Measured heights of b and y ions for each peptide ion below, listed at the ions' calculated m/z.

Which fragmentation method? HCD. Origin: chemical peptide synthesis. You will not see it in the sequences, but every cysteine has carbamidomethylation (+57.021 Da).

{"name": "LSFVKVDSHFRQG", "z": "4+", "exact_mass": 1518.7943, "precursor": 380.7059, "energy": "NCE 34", "peakList": [[201.123,87,"b2"],[204.098,92,"y2"],[322.667,368,"y5^2"],[360.199,262,"y3"],[366.183,418,"y6^2"],[423.696,201,"y7^2"],[469.577,35,"y12^3"],[473.230,325,"y8^2"],[507.267,999,"y4"],[507.274,999,"b9^2"],[537.278,806,"y9^2"],[586.812,228,"y10^2"],[644.326,232,"y5"],[731.358,651,"y6"],[846.385,693,"y7"],[945.454,613,"y8"]]}

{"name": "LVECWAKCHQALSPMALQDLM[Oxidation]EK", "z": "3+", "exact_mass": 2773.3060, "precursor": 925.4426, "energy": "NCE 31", "peakList": [[147.113,61,"y1"],[213.160,576,"b2"],[276.155,66,"y2"],[342.202,159,"b3"],[423.191,228,"y3"],[502.233,151,"b4"],[536.275,212,"y4"],[592.771,131,"b9^2"],[596.291,327,"y10^2"],[639.807,62,"y11^2"],[651.302,215,"y5"],[656.800,585,"b10^2"],[688.312,78,"b5"],[692.318,571,"b11^2"],[748.860,213,"b12^2"],[759.349,90,"b6"],[779.360,224,"y6"],[792.377,320,"b13^2"],[892.444,226,"y7"],[906.423,105,"b15^2"],[941.942,112,"b16^2"],[963.482,315,"y8"],[1008.489,88,"y17^2"],[1044.008,85,"y18^2"],[1094.522,142,"y9"],[1176.568,70,"b20^2"],[1184.534,143,"b9"],[1191.575,999,"y10"],[1217.063,78,"y20^2"],[1250.086,104,"b21^2"],[1278.607,478,"y11"],[1281.584,95,"y21^2"],[1391.691,206,"y12"],[1462.728,114,"y13"],[1583.746,57,"b13"]]}

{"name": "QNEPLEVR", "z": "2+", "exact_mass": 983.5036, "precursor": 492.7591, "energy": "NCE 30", "peakList": [[175.119,122,"y1"],[243.109,87,"b2"],[258.661,5,"y4^2"],[274.187,385,"y2"],[307.187,391,"y5^2"],[372.151,75,"b3"],[403.230,230,"y3"],[516.314,190,"y4"],[613.367,999,"y5"],[742.409,250,"y6"],[856.452,100,"y7"]]}

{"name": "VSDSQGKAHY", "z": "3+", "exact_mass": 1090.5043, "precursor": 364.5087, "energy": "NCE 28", "peakList": [[182.081,999,"y1"],[187.108,109,"b2"],[319.140,238,"y2"],[352.180,98,"y6^2"],[390.177,237,"y3"],[395.696,523,"y7^2"],[453.209,337,"y8^2"],[496.725,875,"y9^2"],[518.272,97,"y4"],[575.294,456,"y5"],[703.352,121,"y6"],[790.384,363,"y7"]]}

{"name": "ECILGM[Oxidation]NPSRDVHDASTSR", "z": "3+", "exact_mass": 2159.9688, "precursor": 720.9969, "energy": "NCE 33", "peakList": [[175.119,75,"y1"],[262.151,8,"y2"],[290.081,680,"b2"],[363.199,12,"y3"],[387.180,235,"y7^2"],[403.165,240,"b3"],[436.715,164,"y8^2"],[450.231,49,"y4"],[516.249,14,"b4"],[521.268,469,"y5"],[572.279,17,"y10^2"],[615.795,37,"y11^2"],[636.295,361,"y6"],[664.321,385,"y12^2"],[721.343,481,"y13^2"],[763.348,80,"b13^2"],[773.354,196,"y7"],[794.860,115,"y14^2"],[823.371,999,"y15^2"],[872.422,108,"y8"],[879.913,971,"y16^2"],[936.455,447,"y17^2"],[987.449,57,"y9"],[1016.470,34,"y18^2"],[1174.534,32,"b10"],[1289.561,36,"b11"],[1388.630,15,"b12"]]}